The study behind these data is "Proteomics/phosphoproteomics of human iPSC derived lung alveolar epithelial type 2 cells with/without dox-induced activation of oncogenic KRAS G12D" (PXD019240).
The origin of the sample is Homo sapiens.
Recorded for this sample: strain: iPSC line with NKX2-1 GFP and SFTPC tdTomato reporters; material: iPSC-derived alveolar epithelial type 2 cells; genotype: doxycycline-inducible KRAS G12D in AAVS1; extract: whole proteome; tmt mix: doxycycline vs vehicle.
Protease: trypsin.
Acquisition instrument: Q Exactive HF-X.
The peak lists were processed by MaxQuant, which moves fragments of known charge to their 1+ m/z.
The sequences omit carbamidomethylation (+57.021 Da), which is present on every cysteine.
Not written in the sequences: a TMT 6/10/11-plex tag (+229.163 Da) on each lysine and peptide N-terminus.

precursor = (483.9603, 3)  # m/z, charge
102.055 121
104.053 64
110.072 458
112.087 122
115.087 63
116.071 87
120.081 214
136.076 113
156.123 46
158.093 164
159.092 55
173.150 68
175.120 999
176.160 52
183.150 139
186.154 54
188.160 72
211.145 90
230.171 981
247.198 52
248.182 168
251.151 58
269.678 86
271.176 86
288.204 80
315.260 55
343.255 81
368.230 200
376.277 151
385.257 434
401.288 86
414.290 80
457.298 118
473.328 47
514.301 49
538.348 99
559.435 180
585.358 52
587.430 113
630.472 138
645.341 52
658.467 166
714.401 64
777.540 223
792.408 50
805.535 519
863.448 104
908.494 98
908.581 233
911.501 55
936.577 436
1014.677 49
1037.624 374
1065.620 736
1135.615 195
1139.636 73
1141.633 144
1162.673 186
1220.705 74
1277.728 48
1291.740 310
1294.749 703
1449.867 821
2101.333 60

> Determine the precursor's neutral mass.
1448.859 Da, calculated as (m/z − 1.00728) × 3.

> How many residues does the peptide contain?
The peptide has 8 residues.

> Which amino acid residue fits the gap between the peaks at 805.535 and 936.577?
The gap is 131.042, which matches methionine (M), residue mass 131.040.

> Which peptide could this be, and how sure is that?
KAFMEPLR - very strong

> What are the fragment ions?
  102.055 imm. E
  104.053 imm. M
  112.087 imm. R-17
  120.081 imm. F
  158.093 y1-17
  175.120 y1
  183.150 PL-28 internal
  211.145 PL internal
  230.171 cleaved tag
  271.176 y2-17
  288.204 y2
  368.230 y3-17
  385.257 y3
  514.301 y4
  559.435 a1
  587.430 b1
  630.472 a2
  645.341 y5
  658.467 b2
  777.540 a3
  792.408 y6
  805.535 b3
  863.448 y7
  908.581 a4
  936.577 b4
  1037.624 a5
  1065.620 b5
  1162.673 b6
  1449.867 p

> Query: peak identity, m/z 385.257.
That peak, m/z 385.257, is y3: the last 3 residues (PLR), charge 1+.

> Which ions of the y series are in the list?
y1, y2, y3, y4, y5, y6 and y7.